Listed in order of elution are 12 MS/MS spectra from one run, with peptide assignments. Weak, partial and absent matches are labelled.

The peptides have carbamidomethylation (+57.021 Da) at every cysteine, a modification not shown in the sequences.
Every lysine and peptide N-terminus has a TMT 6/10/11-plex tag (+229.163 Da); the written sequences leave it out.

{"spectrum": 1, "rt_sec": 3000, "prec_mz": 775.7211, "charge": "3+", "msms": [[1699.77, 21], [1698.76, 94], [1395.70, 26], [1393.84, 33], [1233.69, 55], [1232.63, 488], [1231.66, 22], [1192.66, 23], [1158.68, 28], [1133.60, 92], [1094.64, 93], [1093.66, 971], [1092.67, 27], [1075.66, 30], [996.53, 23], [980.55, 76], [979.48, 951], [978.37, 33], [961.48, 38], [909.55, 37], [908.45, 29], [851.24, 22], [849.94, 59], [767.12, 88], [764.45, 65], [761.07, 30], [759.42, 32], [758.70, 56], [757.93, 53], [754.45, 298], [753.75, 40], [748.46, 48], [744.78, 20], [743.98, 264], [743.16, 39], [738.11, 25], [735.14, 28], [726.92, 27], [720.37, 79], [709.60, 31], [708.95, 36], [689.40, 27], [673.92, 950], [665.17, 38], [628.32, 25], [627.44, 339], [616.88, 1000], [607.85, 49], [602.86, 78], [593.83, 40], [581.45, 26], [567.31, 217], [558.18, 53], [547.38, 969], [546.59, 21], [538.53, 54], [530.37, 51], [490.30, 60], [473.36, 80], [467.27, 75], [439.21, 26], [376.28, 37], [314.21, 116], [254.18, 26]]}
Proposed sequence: M(ox)EEESGAPGVPSGN(-nh3)GAPGPK, uncertain, 60%
Assignments:
b_10^2+	616.88
y_10	1093.66
y_10^2+	547.38
b_7	979.48
y_13^2+	673.92
b_10	1232.63
y_4	627.44
b_9^2+	567.31
y_4^2+	314.21
b_16	1698.76
y_10 isotope	1094.64
b_9	1133.60
y_2	473.36
b_7 isotope	980.55
b_4	764.45
b_16^2+	849.94
b_10 isotope	1233.69
y_3	530.37
b_10-H2O^2+	607.85
b_7-H2O	961.48
y_8	909.55
y_1	376.28
b_12^2+	708.95
y_14^2+	709.60
y_10-H2O	1075.66
b_6	908.45
y_15^2+	738.11
y_4 isotope	628.32
y_9	996.53
y_11	1192.66
b_16 isotope	1699.77

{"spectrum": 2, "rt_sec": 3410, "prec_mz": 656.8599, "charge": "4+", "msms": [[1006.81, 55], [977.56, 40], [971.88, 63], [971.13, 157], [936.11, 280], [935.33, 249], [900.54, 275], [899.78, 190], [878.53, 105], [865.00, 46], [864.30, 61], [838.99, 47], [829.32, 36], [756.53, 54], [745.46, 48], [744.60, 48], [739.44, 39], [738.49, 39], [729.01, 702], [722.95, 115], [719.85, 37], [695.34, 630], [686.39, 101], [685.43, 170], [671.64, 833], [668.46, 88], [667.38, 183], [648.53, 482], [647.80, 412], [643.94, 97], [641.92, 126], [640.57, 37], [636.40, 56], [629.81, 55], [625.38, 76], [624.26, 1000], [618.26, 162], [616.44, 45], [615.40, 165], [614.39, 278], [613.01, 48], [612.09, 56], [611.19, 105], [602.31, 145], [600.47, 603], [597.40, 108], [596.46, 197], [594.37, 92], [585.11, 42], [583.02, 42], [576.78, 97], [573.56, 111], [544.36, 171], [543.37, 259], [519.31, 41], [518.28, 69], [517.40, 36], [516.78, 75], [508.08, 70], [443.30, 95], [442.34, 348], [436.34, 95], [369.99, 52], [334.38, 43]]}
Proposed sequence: VANTSTQTMGPR(me)PAAAAAAATPAVR, outside chance, 35%
Assignments:
y_4	442.34
y_6	614.39
y_5	543.37
b_17^2+	935.33
y_6-H2O	596.46
b_16^2+	899.78
y_7-H2O	667.38
y_7	685.43
y_20^3+	641.92
y_4 isotope	443.30
y_7-H2O isotope	668.46
y_8	756.53
b_12^2+	744.60
y_8-H2O	738.49

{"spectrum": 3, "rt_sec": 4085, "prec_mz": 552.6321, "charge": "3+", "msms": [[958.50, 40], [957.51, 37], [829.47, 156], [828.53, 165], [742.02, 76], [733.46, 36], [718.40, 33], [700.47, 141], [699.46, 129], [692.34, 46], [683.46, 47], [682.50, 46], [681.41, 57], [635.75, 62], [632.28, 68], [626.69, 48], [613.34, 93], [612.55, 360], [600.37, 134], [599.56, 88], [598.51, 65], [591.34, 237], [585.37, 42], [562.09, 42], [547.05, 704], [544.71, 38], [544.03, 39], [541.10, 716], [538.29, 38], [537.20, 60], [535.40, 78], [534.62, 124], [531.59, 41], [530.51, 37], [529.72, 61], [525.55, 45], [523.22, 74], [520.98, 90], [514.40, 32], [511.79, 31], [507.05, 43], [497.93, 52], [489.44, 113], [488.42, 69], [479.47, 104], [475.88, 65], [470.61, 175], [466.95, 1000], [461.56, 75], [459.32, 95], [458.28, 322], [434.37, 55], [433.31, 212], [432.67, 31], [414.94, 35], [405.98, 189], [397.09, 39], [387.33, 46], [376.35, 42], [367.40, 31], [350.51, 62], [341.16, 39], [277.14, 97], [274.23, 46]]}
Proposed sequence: LDPGSEETQT(-h2o)LVR, uncertain, 40% / LDPGS(-h2o)EETQTLVR, outside chance, 15% / LDPGSE(-h2o)ETQTLVR, outside chance, 10% / LDPGSEET(-h2o)QTLVR, outside chance, 10%
The doubt is over which residue is modified.
Assignments for the first candidate:
prec-H2O^3+	547.05
b_4	612.55
b_2	458.28
b_6-H2O^2+ or y_7-H2O^2+	405.98
y_7 or b_6	828.53
b_5 or y_6	699.46
y_8^2+ or b_7^2+	479.47
b_2 isotope	459.32
b_8-H2O^2+	520.98
y_5	598.51
y_3	387.33
y_2	274.23

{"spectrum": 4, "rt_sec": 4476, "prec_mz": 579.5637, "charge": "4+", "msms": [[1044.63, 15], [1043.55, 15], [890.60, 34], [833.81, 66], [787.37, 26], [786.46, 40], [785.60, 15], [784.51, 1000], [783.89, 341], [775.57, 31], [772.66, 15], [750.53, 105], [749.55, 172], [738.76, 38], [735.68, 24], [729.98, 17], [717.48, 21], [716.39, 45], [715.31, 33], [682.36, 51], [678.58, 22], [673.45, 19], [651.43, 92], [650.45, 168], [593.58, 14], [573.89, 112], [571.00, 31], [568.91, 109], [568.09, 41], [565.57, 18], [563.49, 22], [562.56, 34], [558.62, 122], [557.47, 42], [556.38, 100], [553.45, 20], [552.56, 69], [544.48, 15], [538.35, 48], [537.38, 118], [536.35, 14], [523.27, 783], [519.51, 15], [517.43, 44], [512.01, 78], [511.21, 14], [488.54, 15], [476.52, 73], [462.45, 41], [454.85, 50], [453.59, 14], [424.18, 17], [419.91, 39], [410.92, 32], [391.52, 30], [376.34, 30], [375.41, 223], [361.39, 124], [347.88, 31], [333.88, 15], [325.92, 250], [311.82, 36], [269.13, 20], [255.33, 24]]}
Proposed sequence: HGLLVPNN(deam)TTDQELQHIR, favoured, 65% / HGLLVPN(deam)NTTDQELQHIR, outside chance, 25%
The doubt is over which residue is modified.
Assignments for the first candidate:
y_13^3+	523.27
y_13^2+	783.89
b_4^2+	325.92
b_5^2+	375.41
b_5	749.55
b_4	650.45
b_3	537.38
b_5 isotope	750.53
y_14^3+	556.38
b_4 isotope	651.43
y_7^2+	462.45
y_12^2+	735.68
y_11^2+	678.58

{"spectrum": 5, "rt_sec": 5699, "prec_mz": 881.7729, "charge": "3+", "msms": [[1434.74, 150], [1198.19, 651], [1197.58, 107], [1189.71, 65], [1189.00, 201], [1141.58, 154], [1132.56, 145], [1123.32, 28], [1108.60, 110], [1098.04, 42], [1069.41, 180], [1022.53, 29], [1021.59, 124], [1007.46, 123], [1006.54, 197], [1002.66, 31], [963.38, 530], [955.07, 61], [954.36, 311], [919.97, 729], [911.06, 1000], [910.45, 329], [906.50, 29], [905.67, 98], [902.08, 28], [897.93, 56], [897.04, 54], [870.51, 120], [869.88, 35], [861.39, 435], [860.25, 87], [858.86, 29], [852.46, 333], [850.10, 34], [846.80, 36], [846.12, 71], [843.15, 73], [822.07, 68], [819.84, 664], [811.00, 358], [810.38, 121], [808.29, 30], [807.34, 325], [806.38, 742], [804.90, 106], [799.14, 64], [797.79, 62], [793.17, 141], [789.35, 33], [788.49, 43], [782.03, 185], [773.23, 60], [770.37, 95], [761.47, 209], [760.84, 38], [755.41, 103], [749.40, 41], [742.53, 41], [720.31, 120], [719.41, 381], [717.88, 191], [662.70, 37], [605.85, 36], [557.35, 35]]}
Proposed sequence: TNHIGHTGYLNTVTVSPDGSLCA, probable, 90%
Assignments:
y_8	806.38
b_15^2+	919.97
b_13^2+	819.84
b_16^2+	963.38
y_7	719.41
b_22^3+	852.46
y_8 isotope	807.34
y_10	1006.54
b_18^2+	1069.41
b_20-H2O^2+ or b_20-NH3^2+	1132.56
y_10 isotope	1007.46
y_7 isotope	720.31
b_21^2+	1197.58
y_9	905.67
b_12^2+	770.37
y_8-H2O	788.49
b_9^2+	605.85
b_17-H2O^2+	1002.66
y_9 isotope	906.50

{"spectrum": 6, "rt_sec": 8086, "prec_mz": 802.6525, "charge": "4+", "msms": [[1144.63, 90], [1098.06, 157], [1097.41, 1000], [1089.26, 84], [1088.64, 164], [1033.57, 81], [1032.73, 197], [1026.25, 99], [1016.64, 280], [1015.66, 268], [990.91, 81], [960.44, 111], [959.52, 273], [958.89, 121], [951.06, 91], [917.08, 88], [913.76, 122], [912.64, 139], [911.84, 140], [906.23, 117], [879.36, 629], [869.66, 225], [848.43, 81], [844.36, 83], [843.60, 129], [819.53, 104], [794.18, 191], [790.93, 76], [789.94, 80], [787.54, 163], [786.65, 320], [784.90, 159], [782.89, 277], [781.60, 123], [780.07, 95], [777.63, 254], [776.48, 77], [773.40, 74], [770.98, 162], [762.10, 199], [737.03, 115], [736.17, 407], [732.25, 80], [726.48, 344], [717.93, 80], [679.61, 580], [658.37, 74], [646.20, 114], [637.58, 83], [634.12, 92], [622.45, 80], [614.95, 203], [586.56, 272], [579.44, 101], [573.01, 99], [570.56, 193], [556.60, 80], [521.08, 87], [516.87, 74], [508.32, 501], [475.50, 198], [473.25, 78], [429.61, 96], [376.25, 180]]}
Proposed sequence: AYHEQLSVAEITNACFEPAN(-nh3)QM(ox)VK, uncertain, 60% / AYHEQLSVAEITNACFEPANQ(-nh3)M(ox)VK, outside chance, 10%
The doubt is over which residue is modified.
Assignments for the first candidate:
b_17^2+	1097.41
b_14^2+	879.36
b_10^2+	679.61
y_7^2+	508.32
b_11^2+	736.17
y_10^2+	726.48
b_12^2+	786.65
y_7	1015.66
y_13^2+	869.66
b_9^2+	614.95
y_11^2+	762.10
y_2	475.50
b_16^2+	1032.73
y_1	376.25
b_13^2+	843.60
b_8^2+	579.44
y_16^2+	1026.25
y_8^2+	573.01
y_8	1144.63
y_15^2+	990.91
y_3	622.45

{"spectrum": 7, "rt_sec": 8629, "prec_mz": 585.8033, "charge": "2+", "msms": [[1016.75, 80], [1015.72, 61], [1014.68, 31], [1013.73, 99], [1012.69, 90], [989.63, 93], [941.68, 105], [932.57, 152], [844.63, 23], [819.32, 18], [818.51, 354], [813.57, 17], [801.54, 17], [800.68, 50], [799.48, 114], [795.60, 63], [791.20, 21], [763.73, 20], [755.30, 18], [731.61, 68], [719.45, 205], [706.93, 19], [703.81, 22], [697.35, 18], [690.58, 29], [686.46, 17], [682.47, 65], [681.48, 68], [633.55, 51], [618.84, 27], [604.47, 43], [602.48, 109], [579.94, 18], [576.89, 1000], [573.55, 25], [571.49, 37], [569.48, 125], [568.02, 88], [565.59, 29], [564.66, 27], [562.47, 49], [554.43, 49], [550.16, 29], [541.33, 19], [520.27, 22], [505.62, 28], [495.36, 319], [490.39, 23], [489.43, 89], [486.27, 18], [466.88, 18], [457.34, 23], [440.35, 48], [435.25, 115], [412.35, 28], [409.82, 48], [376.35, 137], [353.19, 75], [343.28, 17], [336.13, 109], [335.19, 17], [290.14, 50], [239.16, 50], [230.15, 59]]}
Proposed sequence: INFDVNGY, secure, 99%
Assignments:
prec-H2O^2+	576.89
b_5	818.51
b_4	719.45
b_6	932.57
y_4-NH3	435.25
y_3-NH3	336.13
b_7	989.63
y_3	353.19
y_2	239.16
b_2-NH3	440.35
b_3	604.47
b_2	457.34
b_5 isotope	819.32
y_3-H2O	335.19
b_1	343.28

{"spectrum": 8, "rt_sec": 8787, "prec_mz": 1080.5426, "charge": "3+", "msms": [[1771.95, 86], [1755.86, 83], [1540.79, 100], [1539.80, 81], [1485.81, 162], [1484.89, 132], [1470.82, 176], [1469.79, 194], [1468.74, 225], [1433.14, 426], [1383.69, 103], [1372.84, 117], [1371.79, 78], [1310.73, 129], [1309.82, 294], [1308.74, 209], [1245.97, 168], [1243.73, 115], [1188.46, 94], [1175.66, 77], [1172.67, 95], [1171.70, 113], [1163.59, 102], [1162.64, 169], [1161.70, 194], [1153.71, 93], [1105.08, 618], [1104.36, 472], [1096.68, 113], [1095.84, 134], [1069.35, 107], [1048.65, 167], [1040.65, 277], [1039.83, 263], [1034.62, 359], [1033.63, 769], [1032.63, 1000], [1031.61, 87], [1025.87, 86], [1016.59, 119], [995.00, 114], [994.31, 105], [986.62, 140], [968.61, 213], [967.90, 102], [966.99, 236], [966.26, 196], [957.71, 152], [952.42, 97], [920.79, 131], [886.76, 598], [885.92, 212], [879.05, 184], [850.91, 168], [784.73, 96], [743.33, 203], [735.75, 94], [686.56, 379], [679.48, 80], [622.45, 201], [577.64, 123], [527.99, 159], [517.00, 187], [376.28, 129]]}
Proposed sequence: AYHEQ(deam)LTVAEITNACFEPANQM(ox)VK, uncertain, 40% / AYHEQLTVAEITN(deam)ACFEPANQM(ox)VK, uncertain, 40%
The doubt is over which residue is modified.
Assignments for the first candidate:
y_7	1032.63
y_7 isotope	1033.63
b_14^2+	886.76
b_17^2+	1104.36
b_23^2+	1433.14
b_21^2+	1309.82
y_10	1468.74
y_9	1308.74
y_3	622.45
y_10 isotope	1469.79
y_8	1161.70
y_7^2+	517.00
y_8 isotope	1162.64
b_13^2+	850.91
b_20^2+	1245.97
b_11	1485.81
b_15-H2O^2+	957.71
y_1	376.28
b_10	1372.84
b_9	1243.73
b_14	1771.95
y_11	1539.80

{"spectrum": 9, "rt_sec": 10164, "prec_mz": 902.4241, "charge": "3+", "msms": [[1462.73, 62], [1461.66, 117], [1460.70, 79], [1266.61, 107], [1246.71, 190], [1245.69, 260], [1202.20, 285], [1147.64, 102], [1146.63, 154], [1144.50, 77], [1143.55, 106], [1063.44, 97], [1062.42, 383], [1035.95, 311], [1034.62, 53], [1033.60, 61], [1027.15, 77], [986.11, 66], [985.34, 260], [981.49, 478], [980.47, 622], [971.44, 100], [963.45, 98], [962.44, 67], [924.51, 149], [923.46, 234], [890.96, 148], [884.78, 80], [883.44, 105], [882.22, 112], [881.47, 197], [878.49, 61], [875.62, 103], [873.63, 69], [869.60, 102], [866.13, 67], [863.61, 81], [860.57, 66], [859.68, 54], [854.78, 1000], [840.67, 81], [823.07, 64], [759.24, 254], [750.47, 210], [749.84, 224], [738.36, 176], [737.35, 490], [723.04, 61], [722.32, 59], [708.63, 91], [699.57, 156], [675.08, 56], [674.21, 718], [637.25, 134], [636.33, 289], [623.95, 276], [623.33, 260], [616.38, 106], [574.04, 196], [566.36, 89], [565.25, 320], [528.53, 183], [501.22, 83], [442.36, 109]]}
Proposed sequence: LVSSPCCIVTS(fo)TYGWTANM(ox)ER, uncertain, 60% / LVSSPCCIVTST(fo)YGWTANM(ox)ER, outside chance, 15% / LVSSPCCIVT(fo)STYGWTANM(ox)ER, outside chance, 15%
The doubt is over which residue is modified.
Assignments for the first candidate:
b_13-H2O^2+	854.78
b_10^2+	674.21
y_8	980.47
y_6	737.35
y_8 isotope	981.49
y_4	565.25
b_16^2+	1035.95
y_5	636.33
b_9	1245.69
b_15^2+	985.34
y_7	923.46
b_9 isotope	1246.71
y_6 isotope	738.36
b_8	1146.63
y_7 isotope	924.51
y_5 isotope	637.25
b_11	1461.66
b_2	442.36
y_9	1143.55
b_4	616.38
b_8 isotope	1147.64
y_8-NH3	963.45
y_4 isotope	566.36
b_13^2+	863.61
y_12	1460.70
y_9 isotope	1144.50
b_6	873.63
y_8-H2O	962.44
b_11 isotope	1462.73
b_7	1033.60

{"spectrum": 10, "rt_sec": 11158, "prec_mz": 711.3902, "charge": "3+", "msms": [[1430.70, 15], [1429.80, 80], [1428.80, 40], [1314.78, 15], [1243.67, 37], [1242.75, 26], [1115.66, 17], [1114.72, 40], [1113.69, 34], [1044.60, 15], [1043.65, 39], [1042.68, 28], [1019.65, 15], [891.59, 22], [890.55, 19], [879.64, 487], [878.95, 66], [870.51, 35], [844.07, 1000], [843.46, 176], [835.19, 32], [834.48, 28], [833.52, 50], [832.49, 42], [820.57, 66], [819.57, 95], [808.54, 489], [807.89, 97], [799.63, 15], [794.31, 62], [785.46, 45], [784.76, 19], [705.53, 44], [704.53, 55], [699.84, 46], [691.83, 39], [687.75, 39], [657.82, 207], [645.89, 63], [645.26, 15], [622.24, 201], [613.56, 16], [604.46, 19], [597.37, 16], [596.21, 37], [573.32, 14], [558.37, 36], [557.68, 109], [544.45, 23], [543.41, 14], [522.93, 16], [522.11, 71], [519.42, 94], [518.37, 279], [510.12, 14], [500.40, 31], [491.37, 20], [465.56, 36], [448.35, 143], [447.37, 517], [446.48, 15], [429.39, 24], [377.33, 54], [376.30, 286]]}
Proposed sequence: NFIN(deam)NPLAQADWAAK, uncertain, 40% / NFINN(deam)PLAQADWAAK, uncertain, 40% / NFINNPLAQ(deam)ADWAAK, outside chance, 15%
The doubt is over which residue is modified.
Assignments for the first candidate:
y_2	447.37
y_1	376.30
y_3	518.37
b_10^2+	657.82
b_9^2+	622.24
b_13^2+	843.46
y_2 isotope	448.35
b_8^2+	557.68
b_12^2+	807.89
y_5	819.57
y_3 isotope	519.42
b_14^2+	878.95
y_4	704.53
y_1 isotope	377.33
b_5	833.52
b_8	1114.72
b_11	1428.80
b_7	1043.65
y_3-H2O	500.40
b_9	1242.75
y_2-H2O	429.39
b_2	491.37
y_6	890.55
b_3	604.46
b_8 isotope	1115.66
b_7 isotope	1044.60

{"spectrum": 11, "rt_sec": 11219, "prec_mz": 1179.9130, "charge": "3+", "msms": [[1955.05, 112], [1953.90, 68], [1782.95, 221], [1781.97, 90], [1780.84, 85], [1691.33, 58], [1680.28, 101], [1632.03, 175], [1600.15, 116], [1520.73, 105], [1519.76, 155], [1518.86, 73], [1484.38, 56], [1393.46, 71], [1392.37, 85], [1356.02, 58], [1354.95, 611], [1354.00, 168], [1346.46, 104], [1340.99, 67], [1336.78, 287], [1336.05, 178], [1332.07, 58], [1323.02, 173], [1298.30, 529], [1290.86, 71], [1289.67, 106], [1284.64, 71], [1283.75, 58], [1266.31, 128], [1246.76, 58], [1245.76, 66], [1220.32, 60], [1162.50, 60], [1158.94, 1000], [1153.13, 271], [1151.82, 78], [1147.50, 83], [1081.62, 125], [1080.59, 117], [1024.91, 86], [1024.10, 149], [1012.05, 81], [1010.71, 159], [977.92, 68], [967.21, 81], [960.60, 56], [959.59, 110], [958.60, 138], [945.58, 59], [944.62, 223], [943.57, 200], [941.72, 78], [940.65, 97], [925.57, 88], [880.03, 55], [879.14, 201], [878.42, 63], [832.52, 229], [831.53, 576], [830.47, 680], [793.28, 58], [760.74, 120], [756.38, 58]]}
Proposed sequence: LNLSVTTPYNADFDGDEM(ox)NLHLPQSLETR as its M+2 isotope, favoured, 65% / LNLSVTTPYN(deam)ADFDGDEM(ox)NLHLPQSLETR as its M+1 isotope, outside chance, 20%
The 1 Da shift has two readings: isotope or deamidation.
Assignments for the first candidate:
y_7	830.47
y_8	943.57
b_22^2+	1354.00
b_7	958.60
y_9	1080.59
y_22^2+ or y_11-H2O	1289.67
b_7-H2O	940.65
b_14 isotope	1781.97
y_8-H2O	925.57
b_14	1780.84
b_12	1518.86
y_15^2+	878.42
b_5	756.38

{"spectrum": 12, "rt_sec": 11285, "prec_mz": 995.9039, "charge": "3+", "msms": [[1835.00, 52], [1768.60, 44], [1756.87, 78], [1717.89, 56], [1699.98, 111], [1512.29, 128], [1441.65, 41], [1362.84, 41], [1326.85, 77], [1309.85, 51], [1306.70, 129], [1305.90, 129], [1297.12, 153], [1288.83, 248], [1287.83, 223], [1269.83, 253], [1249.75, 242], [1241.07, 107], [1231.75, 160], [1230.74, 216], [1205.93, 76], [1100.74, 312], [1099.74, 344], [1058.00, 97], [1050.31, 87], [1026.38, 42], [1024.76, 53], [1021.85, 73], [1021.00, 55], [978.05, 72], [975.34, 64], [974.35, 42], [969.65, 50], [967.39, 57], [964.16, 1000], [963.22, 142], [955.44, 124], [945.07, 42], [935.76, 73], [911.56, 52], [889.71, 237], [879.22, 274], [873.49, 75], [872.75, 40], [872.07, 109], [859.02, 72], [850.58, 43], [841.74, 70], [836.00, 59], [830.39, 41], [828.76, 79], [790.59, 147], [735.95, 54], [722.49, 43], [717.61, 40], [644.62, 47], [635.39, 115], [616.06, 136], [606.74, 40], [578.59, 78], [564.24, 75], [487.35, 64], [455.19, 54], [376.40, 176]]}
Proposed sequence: TITDVINIGIGGSDLGPLMVTEALK, probable, 90%
Assignments:
b_8	1099.74
b_10	1269.83
y_6	889.71
y_10	1287.83
y_9	1230.74
y_1	376.40
y_9 isotope	1231.75
y_5	790.59
y_9^2+	616.06
b_24^2+	1305.90
b_10^2+ or y_10-H2O^2+	635.39
y_15-NH3	1699.98
y_19^2+	1058.00
b_11	1326.85
y_15^2+	859.02
b_13^2+	735.95
b_17-H2O	1835.00
b_11-NH3	1309.85
b_7-NH3	969.65
y_10^2+	644.62
y_14^2+	830.39

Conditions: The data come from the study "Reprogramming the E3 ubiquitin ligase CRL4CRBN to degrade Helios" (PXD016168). The sample analysed here came from Homo sapiens. The sample: run type: fraction series; strain: Jurkat; material: cells; health: T-cell acute lymphoblastic leukemia cell line; time: 4 hours; tmt channels: vehicle (DMSO) x3, ALV1 1 µM, ALV2 1 µM; fraction: 22. The proteins underwent trypsin digestion. Acquisition details: instrument Orbitrap Fusion Lumos, fragmentation CID. Fragments were measured at unit resolution, so match them within 0.5 m/z.